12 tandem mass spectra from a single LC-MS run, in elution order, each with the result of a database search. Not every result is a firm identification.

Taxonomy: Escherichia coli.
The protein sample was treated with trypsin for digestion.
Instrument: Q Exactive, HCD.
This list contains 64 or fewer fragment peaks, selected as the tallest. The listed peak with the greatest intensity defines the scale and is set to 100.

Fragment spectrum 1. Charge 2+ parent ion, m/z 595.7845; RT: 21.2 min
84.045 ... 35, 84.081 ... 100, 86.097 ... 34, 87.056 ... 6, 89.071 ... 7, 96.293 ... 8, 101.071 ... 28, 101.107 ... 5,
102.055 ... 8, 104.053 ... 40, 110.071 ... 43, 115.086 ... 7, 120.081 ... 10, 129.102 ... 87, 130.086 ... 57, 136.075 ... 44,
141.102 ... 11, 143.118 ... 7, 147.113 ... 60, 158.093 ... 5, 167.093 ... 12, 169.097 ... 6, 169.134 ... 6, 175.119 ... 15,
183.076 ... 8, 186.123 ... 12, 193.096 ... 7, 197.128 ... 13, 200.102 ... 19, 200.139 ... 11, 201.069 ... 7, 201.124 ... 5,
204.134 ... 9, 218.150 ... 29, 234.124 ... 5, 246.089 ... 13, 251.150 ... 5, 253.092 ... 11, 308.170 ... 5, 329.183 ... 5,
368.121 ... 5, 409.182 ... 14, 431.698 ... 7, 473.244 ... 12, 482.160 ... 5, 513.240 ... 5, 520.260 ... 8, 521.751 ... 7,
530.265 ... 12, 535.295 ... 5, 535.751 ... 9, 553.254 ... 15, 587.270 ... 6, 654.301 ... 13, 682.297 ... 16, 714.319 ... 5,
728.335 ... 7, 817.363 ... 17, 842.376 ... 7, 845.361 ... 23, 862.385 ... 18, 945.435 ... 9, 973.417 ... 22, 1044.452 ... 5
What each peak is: 147.113 -> y1; 218.150 -> y2; 473.244 -> y7++; 530.265 -> y8++; 246.089 -> b2; 553.254 -> b4; 682.297 -> b5; 845.361 -> b6; 973.417 -> b7; 1044.452 -> b8; 129.102 -> y1-H2O; 130.086 -> y1-NH3; 200.139 -> y2-H2O; 201.124 -> y2-NH3; 329.183 -> y3-NH3; 521.751 -> y8-NH3++; 654.301 -> a5; 817.363 -> a6; 587.270 -> parent-NH3++; 200.102 -> internal QA; 308.170 -> internal LH[+57.0215]; 84.045 -> imm E-H2O; 84.081 -> imm K-NH3; 86.097 -> imm L/I; 87.056 -> imm N; 101.071 -> imm Q; 101.107 -> imm K; 102.055 -> imm E; 104.053 -> imm M; 110.071 -> imm H; 136.075 -> imm Y
Peptide: MNLH[+57.0215]EYQAK
Certainty: more likely than not
Next best: none

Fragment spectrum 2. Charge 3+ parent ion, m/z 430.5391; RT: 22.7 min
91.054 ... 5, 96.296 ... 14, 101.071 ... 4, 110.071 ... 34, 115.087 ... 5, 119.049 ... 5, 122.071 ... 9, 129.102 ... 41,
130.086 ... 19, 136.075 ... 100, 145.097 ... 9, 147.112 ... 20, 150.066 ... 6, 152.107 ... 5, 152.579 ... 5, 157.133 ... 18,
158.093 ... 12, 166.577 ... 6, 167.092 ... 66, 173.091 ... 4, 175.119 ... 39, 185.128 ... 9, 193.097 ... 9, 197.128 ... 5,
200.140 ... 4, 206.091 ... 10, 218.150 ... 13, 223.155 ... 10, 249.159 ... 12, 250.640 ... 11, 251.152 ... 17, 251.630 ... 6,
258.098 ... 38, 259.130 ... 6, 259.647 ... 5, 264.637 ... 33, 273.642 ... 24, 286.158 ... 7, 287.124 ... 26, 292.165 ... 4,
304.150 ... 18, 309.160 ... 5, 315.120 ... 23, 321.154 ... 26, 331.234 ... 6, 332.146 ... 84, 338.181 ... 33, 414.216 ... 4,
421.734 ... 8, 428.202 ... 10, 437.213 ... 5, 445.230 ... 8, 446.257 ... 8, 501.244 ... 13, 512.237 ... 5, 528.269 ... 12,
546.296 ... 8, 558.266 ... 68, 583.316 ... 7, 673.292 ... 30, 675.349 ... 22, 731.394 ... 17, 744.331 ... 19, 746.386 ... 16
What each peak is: 175.119 -> y1; 338.181 -> y2; 501.244 -> y3; 558.266 -> y4; 673.292 -> y5; 744.331 -> y6; 332.146 -> b2; 166.577 -> b2++; 445.230 -> b3; 273.642 -> b4++; 309.160 -> b5++; 158.093 -> y1-NH3; 321.154 -> y2-NH3; 528.269 -> b4-H2O; 264.637 -> b4-H2O++; 167.092 -> a1; 304.150 -> a2; 145.097 -> internal TA-CO; 173.091 -> internal TA; 110.071 -> imm H; 136.075 -> imm Y
Peptide: [+57.0215]-HHITADGYYR
Certainty: about even
Next best: HH[+57.0215]ITADGYYR - less likely; H[+57.0215]HITADGYYR - less likely
Same sequence; the site is what is uncertain.

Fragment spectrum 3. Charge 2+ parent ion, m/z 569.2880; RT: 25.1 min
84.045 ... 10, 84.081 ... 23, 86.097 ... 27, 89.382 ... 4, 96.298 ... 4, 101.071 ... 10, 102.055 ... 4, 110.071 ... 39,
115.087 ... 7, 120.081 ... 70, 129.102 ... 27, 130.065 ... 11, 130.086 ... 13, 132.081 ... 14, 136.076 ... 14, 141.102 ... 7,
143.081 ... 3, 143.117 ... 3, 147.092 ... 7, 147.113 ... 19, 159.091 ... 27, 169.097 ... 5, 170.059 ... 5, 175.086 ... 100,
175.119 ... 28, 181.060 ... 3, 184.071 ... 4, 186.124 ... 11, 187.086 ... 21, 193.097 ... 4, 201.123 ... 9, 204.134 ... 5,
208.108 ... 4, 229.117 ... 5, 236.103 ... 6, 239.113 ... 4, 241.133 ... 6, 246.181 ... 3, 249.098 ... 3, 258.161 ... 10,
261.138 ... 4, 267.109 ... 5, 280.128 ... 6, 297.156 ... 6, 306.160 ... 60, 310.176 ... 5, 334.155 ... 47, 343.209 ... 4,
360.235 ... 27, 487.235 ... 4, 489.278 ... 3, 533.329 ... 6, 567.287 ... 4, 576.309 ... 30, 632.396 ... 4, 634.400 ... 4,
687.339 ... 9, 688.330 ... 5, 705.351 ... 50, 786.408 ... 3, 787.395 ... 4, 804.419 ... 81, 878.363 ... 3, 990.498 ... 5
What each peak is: 175.119 -> y1; 360.235 -> y2; 489.278 -> y3; 576.309 -> y4; 705.351 -> y5; 804.419 -> y6; 990.498 -> y7; 334.155 -> b2; 343.209 -> y2-NH3; 687.339 -> y5-H2O; 688.330 -> y5-NH3; 786.408 -> y6-H2O; 787.395 -> y6-NH3; 487.235 -> y7-NH3++; 306.160 -> a2; 201.123 -> internal VE-CO; 229.117 -> internal VE; 84.045 -> imm E-H2O; 102.055 -> imm E; 120.081 -> imm F; 159.091 -> imm W
Peptide: FWVESEK[+57.0215]R
Certainty: more likely than not
Next best: none

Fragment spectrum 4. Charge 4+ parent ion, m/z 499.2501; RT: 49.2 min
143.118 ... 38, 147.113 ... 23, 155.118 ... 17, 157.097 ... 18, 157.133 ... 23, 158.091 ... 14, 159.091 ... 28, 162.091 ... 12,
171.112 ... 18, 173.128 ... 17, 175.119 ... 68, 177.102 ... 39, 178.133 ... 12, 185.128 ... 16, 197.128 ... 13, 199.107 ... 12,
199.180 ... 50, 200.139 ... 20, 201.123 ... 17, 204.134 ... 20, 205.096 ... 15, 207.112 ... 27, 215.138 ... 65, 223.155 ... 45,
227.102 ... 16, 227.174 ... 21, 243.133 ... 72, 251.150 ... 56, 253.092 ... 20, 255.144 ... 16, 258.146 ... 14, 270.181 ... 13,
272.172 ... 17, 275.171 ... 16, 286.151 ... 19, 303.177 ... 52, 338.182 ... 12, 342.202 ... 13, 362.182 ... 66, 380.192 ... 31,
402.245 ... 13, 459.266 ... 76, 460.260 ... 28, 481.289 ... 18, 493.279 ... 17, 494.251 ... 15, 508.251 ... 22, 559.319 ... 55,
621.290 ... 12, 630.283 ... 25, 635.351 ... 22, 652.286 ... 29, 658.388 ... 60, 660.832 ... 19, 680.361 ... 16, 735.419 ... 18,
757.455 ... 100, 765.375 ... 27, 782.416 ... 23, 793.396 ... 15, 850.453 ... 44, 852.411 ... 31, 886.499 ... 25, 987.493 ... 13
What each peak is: 175.119 -> y1; 303.177 -> y2; 402.245 -> y3; 459.266 -> y4; 735.419 -> y6; 987.493 -> y8; 494.251 -> y8++; 251.150 -> b2; 380.192 -> b3; 493.279 -> b4; 630.283 -> b11++; 158.091 -> y1-NH3; 286.151 -> y2-NH3; 362.182 -> b3-H2O; 223.155 -> a2; 270.181 -> internal LGV
Peptide: HIEIN[+0.9840]GDNLHDYLGVQR
Certainty: more likely than not
Next best: HIEINGDN[+0.9840]LHDYLGVQR - less likely
Same sequence; the site is what is uncertain.

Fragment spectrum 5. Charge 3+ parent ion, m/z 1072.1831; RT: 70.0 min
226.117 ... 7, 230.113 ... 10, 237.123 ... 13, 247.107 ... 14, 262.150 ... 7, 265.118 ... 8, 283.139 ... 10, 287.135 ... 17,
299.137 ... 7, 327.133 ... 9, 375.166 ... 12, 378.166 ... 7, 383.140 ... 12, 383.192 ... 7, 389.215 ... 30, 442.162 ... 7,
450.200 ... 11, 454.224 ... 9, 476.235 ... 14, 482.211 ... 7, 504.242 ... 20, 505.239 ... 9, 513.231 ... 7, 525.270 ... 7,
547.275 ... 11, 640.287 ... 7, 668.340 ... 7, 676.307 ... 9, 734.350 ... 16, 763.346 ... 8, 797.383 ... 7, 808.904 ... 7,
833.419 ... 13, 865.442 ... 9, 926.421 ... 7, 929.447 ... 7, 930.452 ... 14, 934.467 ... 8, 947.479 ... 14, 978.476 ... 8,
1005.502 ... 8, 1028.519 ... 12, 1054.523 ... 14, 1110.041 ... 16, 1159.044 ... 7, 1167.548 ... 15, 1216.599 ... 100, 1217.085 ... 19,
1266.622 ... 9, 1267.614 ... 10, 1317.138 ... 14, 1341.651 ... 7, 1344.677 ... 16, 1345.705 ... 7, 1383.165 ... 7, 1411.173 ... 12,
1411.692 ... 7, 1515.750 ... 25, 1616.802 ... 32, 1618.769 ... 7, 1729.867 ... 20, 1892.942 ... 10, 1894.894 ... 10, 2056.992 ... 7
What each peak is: 389.215 -> y3; 504.242 -> y4; 734.350 -> y6; 833.419 -> y7; 934.467 -> y8; 1005.502 -> y9; 1216.599 -> y11; 1344.677 -> y12; 1515.750 -> y14; 1616.802 -> y15; 808.904 -> y15++; 1729.867 -> y16; 865.442 -> y16++; 1892.942 -> y17; 1028.519 -> y18++; 1110.041 -> y19++; 1167.548 -> y20++; 1217.085 -> y21++; 1266.622 -> y22++; 1317.138 -> y23++; 1411.173 -> y25++; 265.118 -> b2; 450.200 -> b4; 1159.044 -> y20-NH3++; 247.107 -> b2-H2O; 375.166 -> b3-H2O; 763.346 -> b7-H2O; 237.123 -> a2; 230.113 -> internal TQ; 283.139 -> internal PNA; 287.135 -> internal TQG; 299.137 -> internal YY-CO; 327.133 -> internal YY; 378.166 -> internal VDY; 442.162 -> internal DYY
Peptide: YTQGMTVVDYYYLTGNKPNATVMVDVDR at M+1
Certainty: almost certain
Next best: none
Chemical formula: C142H217N35O46S2

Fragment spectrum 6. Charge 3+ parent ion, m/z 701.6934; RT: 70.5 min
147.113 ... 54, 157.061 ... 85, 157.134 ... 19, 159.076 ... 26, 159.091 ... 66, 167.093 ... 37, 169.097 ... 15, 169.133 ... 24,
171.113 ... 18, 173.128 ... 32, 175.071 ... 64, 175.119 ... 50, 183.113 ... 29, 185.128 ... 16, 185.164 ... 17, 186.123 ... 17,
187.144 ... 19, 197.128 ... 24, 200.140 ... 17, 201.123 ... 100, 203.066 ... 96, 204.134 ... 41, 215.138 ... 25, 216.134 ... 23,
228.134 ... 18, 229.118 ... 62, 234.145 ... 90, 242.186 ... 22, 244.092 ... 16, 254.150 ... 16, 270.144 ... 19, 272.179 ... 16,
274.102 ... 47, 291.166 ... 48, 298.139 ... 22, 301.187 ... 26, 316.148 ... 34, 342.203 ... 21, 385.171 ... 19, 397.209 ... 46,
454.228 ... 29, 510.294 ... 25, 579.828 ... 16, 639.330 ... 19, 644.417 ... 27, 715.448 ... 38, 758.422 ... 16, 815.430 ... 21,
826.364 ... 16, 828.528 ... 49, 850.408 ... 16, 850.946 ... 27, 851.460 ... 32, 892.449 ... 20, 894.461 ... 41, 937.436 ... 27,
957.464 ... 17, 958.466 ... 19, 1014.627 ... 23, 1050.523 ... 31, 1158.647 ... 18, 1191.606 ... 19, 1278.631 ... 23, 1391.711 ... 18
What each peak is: 147.113 -> y1; 234.145 -> y2; 397.209 -> y3; 510.294 -> y4; 639.330 -> y5; 1158.647 -> y9; 579.828 -> y9++; 815.430 -> y13++; 850.946 -> y14++; 894.461 -> y15++; 203.066 -> b2; 316.148 -> b3; 216.134 -> y2-H2O; 298.139 -> b3-H2O; 385.171 -> b4-H2O; 175.071 -> a2; 274.102 -> internal SAD; 342.203 -> internal IVE
Peptide: SDLSADINEH[+57.0215]LIVELYSK
Certainty: more likely than not
Next best: none

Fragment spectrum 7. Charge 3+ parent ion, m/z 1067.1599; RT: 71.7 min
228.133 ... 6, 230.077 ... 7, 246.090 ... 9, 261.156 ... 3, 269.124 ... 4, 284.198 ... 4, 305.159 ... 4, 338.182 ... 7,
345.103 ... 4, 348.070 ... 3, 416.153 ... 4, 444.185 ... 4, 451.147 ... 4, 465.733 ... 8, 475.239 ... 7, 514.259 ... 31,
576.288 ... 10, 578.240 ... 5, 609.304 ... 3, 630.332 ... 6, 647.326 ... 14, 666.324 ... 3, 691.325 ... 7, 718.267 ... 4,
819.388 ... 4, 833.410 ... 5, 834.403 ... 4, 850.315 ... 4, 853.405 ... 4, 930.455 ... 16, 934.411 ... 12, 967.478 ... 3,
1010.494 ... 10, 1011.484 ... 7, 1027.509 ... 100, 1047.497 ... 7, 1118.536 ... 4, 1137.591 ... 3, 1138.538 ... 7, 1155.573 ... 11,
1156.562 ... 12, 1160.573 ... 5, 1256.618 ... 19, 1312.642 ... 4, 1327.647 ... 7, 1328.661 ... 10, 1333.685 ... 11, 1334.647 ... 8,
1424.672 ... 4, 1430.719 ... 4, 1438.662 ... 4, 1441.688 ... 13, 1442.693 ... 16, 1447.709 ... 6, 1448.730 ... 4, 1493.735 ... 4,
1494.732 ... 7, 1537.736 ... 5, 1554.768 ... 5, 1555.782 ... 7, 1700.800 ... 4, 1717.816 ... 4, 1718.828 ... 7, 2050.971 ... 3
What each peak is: 338.182 -> y2; 475.239 -> y3; 576.288 -> y4; 647.326 -> y5; 833.410 -> y6; 930.455 -> y7; 465.733 -> y7++; 1027.509 -> y8; 514.259 -> y8++; 1155.573 -> y9; 1256.618 -> y10; 1327.647 -> y11; 1442.693 -> y12; 1555.782 -> y13; 1718.828 -> y14; 2050.971 -> y18; 1118.536 -> y20++; 850.315 -> b8; 1010.494 -> y8-NH3; 1138.538 -> y9-NH3; 1424.672 -> y12-H2O; 1537.736 -> y13-H2O; 1700.800 -> y14-H2O; 718.267 -> b7-NH3; 230.077 -> internal ND; 345.103 -> internal NDD; 451.147 -> internal DDGY; 1328.661 -> y11 M+1
Peptide: VANDDGYDLGQGAGFYLN[+0.9840]ATQPPWATHYR at M+1
Certainty: more likely than not
Next best: VANDDGYDLGQ[+0.9840]GAGFYLNATQPPWATHYR at M+1 - less likely

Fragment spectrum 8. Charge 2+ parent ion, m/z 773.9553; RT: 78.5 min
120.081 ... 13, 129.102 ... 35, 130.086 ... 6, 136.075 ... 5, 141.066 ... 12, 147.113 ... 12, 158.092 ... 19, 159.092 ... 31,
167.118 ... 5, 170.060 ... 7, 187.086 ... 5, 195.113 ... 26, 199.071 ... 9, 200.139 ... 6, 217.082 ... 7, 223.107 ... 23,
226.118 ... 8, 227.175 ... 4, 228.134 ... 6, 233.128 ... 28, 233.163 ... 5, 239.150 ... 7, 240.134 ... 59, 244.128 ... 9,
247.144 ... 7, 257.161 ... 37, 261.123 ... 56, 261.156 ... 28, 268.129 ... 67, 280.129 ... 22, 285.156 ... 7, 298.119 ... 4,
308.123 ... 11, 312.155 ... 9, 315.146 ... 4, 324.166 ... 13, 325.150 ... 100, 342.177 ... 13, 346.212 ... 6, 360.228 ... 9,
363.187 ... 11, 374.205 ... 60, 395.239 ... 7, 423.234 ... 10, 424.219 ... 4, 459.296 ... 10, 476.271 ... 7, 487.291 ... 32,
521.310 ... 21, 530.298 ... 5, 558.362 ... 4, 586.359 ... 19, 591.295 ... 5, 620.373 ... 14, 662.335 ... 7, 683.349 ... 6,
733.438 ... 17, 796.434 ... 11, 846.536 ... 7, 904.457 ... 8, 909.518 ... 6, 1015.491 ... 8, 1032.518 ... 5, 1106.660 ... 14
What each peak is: nothing assigned
Peptide: no reliable match

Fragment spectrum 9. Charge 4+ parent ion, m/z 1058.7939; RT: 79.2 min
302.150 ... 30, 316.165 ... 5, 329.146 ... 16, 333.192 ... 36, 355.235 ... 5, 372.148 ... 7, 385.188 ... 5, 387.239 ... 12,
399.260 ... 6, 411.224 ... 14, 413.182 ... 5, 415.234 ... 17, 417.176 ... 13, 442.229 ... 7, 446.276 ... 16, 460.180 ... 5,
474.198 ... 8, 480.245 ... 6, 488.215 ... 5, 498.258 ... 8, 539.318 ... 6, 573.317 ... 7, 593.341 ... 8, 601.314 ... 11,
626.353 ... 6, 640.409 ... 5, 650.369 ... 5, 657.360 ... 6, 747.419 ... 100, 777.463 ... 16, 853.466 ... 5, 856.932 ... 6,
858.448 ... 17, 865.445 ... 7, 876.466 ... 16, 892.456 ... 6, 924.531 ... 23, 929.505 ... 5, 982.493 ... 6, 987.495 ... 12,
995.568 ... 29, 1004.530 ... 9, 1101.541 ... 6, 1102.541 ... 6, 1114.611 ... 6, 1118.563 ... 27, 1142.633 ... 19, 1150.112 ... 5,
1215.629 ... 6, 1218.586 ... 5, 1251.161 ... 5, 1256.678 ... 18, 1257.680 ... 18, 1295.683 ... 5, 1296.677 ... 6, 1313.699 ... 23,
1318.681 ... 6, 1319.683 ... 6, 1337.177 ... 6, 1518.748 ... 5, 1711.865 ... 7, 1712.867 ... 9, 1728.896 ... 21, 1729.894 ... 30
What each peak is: 333.192 -> y2; 446.276 -> y3; 593.341 -> y4; 650.369 -> y5; 747.419 -> y6; 876.466 -> y7; 1004.530 -> y8; 1118.563 -> y9; 1318.681 -> y11; 1518.748 -> y13; 1728.896 -> y15; 1150.112 -> y20++; 1215.629 -> y21++; 1251.161 -> y22++; 1337.177 -> y24++; 399.260 -> b4; 640.409 -> b6; 777.463 -> b7; 924.531 -> b8; 995.568 -> b9; 1142.633 -> b10; 1256.678 -> b11; 1313.699 -> b12; 657.360 -> b12++; 1729.894 -> b16; 865.445 -> b16++; 316.165 -> y2-NH3; 858.448 -> y7-H2O; 987.495 -> y8-NH3; 1101.541 -> y9-NH3; 1295.683 -> b12-H2O; 1296.677 -> b12-NH3; 1711.865 -> b16-H2O; 1712.867 -> b16-NH3; 856.932 -> b16-NH3++; 892.456 -> b17-NH3++; 302.150 -> internal GPF; 355.235 -> internal LLQ; 411.224 -> internal PLAE; 415.234 -> internal PGFL; 417.176 -> internal PFGD; 488.215 -> internal PFGDA; 498.258 -> internal PLAES; 601.314 -> internal PGFLW; 1102.541 -> y9-NH3 M+1; 1257.680 -> b11 M+1; 1319.683 -> y11 M+1
Peptide: ATLLQLHFAFNGPFGDAMAEQ[+0.9840]LKPLAESINQEPGFLWK at M+2
Certainty: more likely than not
Next best: ATLLQLHFAFNGPFGDAMAEQLKPLAESINQEPGFLWK at M+3 - less likely
A deamidated peptide is hard to tell from a heavier isotope of the unmodified one.

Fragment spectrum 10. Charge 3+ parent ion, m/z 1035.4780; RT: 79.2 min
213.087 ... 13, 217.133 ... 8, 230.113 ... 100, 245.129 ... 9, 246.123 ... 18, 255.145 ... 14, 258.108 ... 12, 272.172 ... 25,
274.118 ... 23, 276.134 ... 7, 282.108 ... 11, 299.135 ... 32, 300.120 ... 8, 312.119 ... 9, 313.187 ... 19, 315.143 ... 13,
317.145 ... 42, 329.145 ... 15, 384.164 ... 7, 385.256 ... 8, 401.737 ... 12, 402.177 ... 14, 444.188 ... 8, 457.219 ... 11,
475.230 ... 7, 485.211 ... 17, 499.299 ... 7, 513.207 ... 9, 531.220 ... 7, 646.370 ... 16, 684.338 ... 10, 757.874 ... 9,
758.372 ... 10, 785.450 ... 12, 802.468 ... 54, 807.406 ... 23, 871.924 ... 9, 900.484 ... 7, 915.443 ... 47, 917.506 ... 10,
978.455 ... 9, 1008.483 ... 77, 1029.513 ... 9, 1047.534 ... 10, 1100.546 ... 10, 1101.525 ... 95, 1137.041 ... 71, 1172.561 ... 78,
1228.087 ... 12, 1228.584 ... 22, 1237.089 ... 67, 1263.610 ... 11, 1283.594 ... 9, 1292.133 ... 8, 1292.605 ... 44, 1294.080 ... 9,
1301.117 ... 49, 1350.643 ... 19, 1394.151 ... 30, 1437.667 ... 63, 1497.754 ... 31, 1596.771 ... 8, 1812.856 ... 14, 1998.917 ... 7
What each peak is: 272.172 -> y2; 385.256 -> y3; 499.299 -> y4; 646.370 -> y5; 802.468 -> y6; 401.737 -> y6++; 684.338 -> y11++; 757.874 -> y12++; 807.406 -> y13++; 871.924 -> y14++; 915.443 -> y15++; 1008.483 -> y16++; 1101.525 -> y17++; 1137.041 -> y18++; 1172.561 -> y19++; 1237.089 -> y20++; 1301.117 -> y21++; 1394.151 -> y22++; 1437.667 -> y23++; 230.113 -> b2; 317.145 -> b3; 255.145 -> y2-NH3; 785.450 -> y6-NH3; 1029.513 -> y8-NH3; 1100.546 -> y9-NH3; 1263.610 -> y10-NH3; 1350.643 -> y11-NH3; 1596.771 -> y13-NH3; 1812.856 -> y15-NH3; 1998.917 -> y16-NH3; 1228.087 -> y20-H2O++; 1292.605 -> y21-NH3++; 213.087 -> b2-NH3; 299.135 -> b3-H2O; 300.120 -> b3-NH3; 485.211 -> b4-H2O; 1294.080 -> b21-H2O++; 246.123 -> internal SW-CO; 258.108 -> internal QE; 274.118 -> internal SW; 315.143 -> internal WQ; 329.145 -> internal QEA; 384.164 -> internal QSW-H2O; 402.177 -> internal QSW; 444.188 -> internal WQE; 531.220 -> internal SWQE; 758.372 -> y12++ M+1; 1228.584 -> y20-H2O++ M+1
Peptide: TQSWQEAAWWSEVFSYAEDRFNLPR at M+1
Certainty: highly likely
Next best: none
Chemical formula: C143H195N37O42

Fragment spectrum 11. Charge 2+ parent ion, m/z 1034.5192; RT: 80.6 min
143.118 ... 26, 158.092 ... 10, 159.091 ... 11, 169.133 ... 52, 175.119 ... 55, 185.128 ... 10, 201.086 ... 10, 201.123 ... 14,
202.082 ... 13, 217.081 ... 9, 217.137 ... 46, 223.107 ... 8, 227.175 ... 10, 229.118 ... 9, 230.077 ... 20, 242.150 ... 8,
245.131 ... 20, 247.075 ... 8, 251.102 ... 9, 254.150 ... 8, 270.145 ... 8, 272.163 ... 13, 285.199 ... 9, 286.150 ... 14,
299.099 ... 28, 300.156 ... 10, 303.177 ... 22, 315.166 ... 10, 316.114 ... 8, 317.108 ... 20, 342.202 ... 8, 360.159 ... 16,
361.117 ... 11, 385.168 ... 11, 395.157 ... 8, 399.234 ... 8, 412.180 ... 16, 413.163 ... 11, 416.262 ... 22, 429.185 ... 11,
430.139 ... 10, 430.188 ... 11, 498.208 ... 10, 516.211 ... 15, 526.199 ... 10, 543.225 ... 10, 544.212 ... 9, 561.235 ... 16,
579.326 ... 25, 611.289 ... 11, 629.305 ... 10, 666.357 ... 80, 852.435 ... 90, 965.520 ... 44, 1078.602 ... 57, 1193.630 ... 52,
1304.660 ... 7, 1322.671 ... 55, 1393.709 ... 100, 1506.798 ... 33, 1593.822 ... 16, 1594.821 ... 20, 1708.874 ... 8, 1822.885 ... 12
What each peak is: 175.119 -> y1; 303.177 -> y2; 416.262 -> y3; 579.326 -> y4; 666.357 -> y5; 852.435 -> y6; 965.520 -> y7; 1078.602 -> y8; 1193.630 -> y9; 1322.671 -> y10; 1393.709 -> y11; 1506.798 -> y12; 1593.822 -> y13; 1822.885 -> y15; 245.131 -> b2; 360.159 -> b3; 561.235 -> b5; 158.092 -> y1-NH3; 286.150 -> y2-NH3; 399.234 -> y3-NH3; 1304.660 -> y10-H2O; 543.225 -> b5-H2O; 544.212 -> b5-NH3; 217.137 -> a2; 185.128 -> internal LA; 201.086 -> internal AE; 201.123 -> internal SL; 202.082 -> internal NS; 223.107 -> internal SY-CO; 227.175 -> internal LL; 229.118 -> internal DL; 230.077 -> internal DN; 242.150 -> internal LQ; 247.075 -> internal MD; 251.102 -> internal SY; 254.150 -> internal SLA-H2O; 272.163 -> internal SLA; 299.099 -> internal DNS-H2O; 315.166 -> internal NSL; 316.114 -> internal AED; 317.108 -> internal DNS; 342.202 -> internal DLL; 361.117 -> internal MDN; 159.091 -> imm W; 1594.821 -> y13 M+1
Peptide: LMDNSLAEDLLWSYLQR at M+1
Certainty: almost certain
Next best: none
Chemical formula: C92H143N23O29S

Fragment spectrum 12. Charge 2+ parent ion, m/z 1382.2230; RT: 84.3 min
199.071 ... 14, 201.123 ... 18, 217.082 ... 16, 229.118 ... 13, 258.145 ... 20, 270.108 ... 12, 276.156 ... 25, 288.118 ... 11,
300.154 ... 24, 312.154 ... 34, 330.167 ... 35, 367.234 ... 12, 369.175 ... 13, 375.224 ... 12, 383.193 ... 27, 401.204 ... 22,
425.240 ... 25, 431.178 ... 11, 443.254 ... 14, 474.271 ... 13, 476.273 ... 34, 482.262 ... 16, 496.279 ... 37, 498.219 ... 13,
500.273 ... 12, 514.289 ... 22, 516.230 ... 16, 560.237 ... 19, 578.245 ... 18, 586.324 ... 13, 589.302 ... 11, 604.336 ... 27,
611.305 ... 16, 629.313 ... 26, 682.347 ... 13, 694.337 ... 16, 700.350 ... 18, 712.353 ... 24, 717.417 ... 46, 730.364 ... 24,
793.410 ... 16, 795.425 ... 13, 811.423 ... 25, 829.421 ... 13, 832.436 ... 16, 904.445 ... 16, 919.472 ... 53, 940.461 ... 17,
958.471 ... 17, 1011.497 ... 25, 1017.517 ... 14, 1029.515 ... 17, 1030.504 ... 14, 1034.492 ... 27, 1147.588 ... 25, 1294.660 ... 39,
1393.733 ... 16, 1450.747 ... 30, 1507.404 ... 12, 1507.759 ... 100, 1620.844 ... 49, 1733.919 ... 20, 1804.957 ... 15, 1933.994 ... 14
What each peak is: 276.156 -> y2; 375.224 -> y3; 476.273 -> y4; 604.336 -> y5; 717.417 -> y6; 832.436 -> y7; 919.472 -> y8; 1034.492 -> y9; 1147.588 -> y10; 1294.660 -> y11; 1393.733 -> y12; 1450.747 -> y13; 1507.759 -> y14; 1620.844 -> y15; 1733.919 -> y16; 1804.957 -> y17; 1933.994 -> y18; 217.082 -> b2; 330.167 -> b3; 443.254 -> b4; 514.289 -> b5; 629.313 -> b6; 730.364 -> b7; 829.421 -> b8; 958.471 -> b9; 1029.515 -> b10; 258.145 -> y2-H2O; 586.324 -> y5-H2O; 199.071 -> b2-H2O; 312.154 -> b3-H2O; 425.240 -> b4-H2O; 496.279 -> b5-H2O; 611.305 -> b6-H2O; 712.353 -> b7-H2O; 811.423 -> b8-H2O; 940.461 -> b9-H2O; 1011.497 -> b10-H2O; 201.123 -> internal SI; 229.118 -> internal VE; 270.108 -> internal ADT-H2O; 288.118 -> internal ADT; 300.154 -> internal LAD; 401.204 -> internal LADT; 431.178 -> internal LDSD
Peptide: ESILADTVEALIGGVFLDSDIQTVEK at M+1
Certainty: almost certain
Next best: none
Chemical formula: C122H200N28O44